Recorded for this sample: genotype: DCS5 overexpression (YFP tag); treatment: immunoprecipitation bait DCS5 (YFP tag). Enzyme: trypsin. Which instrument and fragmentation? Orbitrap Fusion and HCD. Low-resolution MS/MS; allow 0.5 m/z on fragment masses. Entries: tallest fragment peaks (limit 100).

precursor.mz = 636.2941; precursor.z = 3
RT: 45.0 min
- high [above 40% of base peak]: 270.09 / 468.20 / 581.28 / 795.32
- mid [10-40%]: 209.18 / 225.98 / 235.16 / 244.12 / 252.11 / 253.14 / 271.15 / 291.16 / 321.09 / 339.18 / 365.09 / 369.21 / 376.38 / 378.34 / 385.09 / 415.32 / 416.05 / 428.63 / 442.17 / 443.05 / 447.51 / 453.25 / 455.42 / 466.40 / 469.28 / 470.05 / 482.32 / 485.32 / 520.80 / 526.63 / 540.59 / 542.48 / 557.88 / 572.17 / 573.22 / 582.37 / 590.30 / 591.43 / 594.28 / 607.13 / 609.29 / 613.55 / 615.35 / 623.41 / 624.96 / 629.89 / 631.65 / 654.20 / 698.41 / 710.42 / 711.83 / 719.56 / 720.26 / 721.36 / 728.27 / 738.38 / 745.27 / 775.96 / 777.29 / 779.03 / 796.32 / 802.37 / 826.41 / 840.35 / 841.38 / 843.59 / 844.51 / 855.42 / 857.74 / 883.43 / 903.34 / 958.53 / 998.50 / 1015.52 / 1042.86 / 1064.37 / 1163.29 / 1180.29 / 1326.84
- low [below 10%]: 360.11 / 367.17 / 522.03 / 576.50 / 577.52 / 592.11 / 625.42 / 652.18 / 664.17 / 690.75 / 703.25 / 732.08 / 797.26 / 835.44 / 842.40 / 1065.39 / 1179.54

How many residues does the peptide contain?
Residue count: 18.

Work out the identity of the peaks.
270.09	y2 +HN
369.21	y3 +V
468.20	y4 +V
581.28	y5 +L
958.53	y8 +DDF
1015.52	y9 +G
339.18	b3 +NSH
738.38	b7
795.32	b8 +G
1064.37	b11 +PGD
1179.54	b12 +D
590.30	b12++
252.11	y2-H2O
710.42	y6-H2O
826.41	y7-NH3
321.09	b3-H2O
777.29	b8-H2O
720.26	b14++ or b7-H2O
469.28	y4 M+1
796.32	b8 M+1
1065.39	b11 M+1

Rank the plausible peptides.
NSHPQSSGPGDDFLVVHN
Est. probability: 99%

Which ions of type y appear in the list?
y2, y3, y4, y5, y8 and y9.

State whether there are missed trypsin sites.
No missed sites.